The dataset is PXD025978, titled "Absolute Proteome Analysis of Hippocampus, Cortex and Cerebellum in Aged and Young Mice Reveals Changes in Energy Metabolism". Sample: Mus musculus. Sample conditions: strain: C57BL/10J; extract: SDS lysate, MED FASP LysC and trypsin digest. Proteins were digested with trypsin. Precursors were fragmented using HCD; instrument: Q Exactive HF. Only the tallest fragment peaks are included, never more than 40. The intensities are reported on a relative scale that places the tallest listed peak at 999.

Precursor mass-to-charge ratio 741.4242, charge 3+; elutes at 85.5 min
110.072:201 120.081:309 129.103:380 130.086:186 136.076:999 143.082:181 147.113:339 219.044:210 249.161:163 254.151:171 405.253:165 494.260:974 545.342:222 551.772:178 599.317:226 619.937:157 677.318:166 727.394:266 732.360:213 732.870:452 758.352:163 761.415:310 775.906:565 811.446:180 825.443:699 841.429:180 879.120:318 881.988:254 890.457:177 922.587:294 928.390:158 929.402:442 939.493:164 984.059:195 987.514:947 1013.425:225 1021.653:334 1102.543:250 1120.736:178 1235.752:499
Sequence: AALNAVRLLVVDPETDERLK - 99%
Modifications: none
Calculated mass: 2221.2430 Da
Matched intensity: 46%
Precursor neutral mass: 2221.251 Da
Residues the ladder does not order: N4-L8, T15-D16, E17-L19
Identified fragments:
- y1-H2O, 129.103
- y1-NH3, 130.086
- b2, 143.082
- y1, 147.113
- b8++, 405.253
- y8++, 494.260
- y4, 545.342
- y9++, 551.772
- y6, 761.415
- y7, 890.457
- b9, 922.587
- y17++, 984.059
- y8, 987.514
- b10, 1021.653
- y9, 1102.543
- b11, 1120.736
- b12, 1235.752